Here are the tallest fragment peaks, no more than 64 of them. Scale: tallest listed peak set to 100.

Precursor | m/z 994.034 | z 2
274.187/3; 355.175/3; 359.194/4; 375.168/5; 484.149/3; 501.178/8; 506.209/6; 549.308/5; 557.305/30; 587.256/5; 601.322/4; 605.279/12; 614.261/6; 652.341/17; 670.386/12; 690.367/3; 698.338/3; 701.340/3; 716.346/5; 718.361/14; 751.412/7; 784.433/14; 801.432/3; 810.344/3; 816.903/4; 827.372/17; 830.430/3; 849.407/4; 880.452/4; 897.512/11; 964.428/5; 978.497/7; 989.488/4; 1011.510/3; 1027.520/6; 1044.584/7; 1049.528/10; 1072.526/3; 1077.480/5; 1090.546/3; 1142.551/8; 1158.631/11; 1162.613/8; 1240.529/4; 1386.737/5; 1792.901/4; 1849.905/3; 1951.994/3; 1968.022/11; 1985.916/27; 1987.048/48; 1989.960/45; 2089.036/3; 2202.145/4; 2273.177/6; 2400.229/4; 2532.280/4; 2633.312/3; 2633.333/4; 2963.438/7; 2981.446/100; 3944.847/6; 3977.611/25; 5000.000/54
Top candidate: LTGSLEDLNFLNLPADVR (0.99)
Formula: C88H143N23O29
Theoretical neutral mass: 1986.0422 Da
Intensity explained: 25%
Bonds covered: 10 of 17
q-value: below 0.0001
Residues whose order the peaks leave open: L1-S4, L5-E6, P14-D16, V17-R18
Peaks accounted for: [(274.19, "y2"), (557.31, "y5"), (670.39, "y6"), (784.43, "y7"), (897.51, "y8"), (1044.58, "y9"), (1158.63, "y10"), (1386.74, "y12"), (359.19, "b4"), (601.32, "b6"), (716.35, "b7"), (1090.55, "b10"), (698.34, "b7-18"), (1072.53, "b10-18"), (1987.05, "precursor")]

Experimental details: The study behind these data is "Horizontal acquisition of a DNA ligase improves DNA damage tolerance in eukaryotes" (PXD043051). Sample origin: Adineta vaga. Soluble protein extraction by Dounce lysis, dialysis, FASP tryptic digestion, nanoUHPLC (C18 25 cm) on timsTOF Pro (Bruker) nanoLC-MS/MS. Recorded for this sample: material: whole animal soluble protein extract. Cleavage enzyme: trypsin. MS used: timsTOF Pro.